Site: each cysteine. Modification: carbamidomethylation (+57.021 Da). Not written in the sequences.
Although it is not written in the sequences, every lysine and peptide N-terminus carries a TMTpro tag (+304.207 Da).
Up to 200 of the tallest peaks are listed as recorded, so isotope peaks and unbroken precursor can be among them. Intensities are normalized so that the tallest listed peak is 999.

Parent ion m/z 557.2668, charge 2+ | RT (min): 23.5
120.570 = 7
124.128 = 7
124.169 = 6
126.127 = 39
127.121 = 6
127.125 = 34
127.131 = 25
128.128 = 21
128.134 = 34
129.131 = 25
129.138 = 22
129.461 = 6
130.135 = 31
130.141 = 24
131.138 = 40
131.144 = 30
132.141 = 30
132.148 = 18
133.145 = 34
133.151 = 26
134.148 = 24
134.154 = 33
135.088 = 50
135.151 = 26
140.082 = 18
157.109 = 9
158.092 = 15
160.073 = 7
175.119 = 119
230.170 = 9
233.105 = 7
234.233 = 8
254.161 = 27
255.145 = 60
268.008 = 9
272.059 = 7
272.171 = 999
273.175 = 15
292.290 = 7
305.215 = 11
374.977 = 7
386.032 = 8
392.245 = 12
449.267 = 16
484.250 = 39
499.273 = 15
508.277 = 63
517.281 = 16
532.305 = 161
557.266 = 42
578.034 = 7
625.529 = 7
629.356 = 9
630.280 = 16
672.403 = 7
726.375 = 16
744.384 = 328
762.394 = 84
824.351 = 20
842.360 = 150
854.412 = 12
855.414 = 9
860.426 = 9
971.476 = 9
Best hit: SGT[+79.9663]PDPR
Est. probability: 99%
Modifications: phosphorylation on T3
Molecular formula: C37[13C]7H74N11[15N]2O18P
Calculated mass: 1112.5188 Da
Precursor mass error: +0.2 ppm
Intensity explained: 88%
Bonds covered: 5 of 6
Protein match: UV-stimulated scaffold protein A (UVSSA, Q2YD98)
Residues: 240-246
Assigned peaks: y2 = 272.171, b5-H3PO4 = 744.384, b3-H3PO4 = 532.305, b5 = 842.360, y1 = 175.119, precursor-H3PO4^2 = 508.277, y2-NH3 = 255.145, precursor^2 = 557.266, reporter = 131.138, y4 = 484.250, reporter = 126.127, reporter = 127.125, reporter = 133.145, reporter = 128.134, reporter = 134.154, reporter = 130.135, reporter = 131.144, reporter = 132.141, y2-H2O = 254.161, reporter = 135.151, reporter = 133.151, reporter = 129.131, reporter = 127.131, reporter = 130.141, reporter = 134.148, reporter = 129.138, reporter = 128.128, b5-H2O = 824.351, reporter = 132.148, b3 = 630.280, b2 = 449.267, y1-NH3 = 158.092, y2 isotope = 273.175, b1 = 392.245, tag ion = 305.215, y1-H2O = 157.109, b4-H3PO4 = 629.356, reporter = 127.121

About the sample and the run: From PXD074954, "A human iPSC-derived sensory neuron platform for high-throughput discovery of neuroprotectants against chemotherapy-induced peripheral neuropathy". The analysed material came from Homo sapiens. Sample conditions: run type: fraction series; extract: Fe-NTA phosphopeptide enrichment; fraction: 18. The protease here was trypsin. The fragmentation method was HCD, and the measurements were made on Orbitrap Ascend.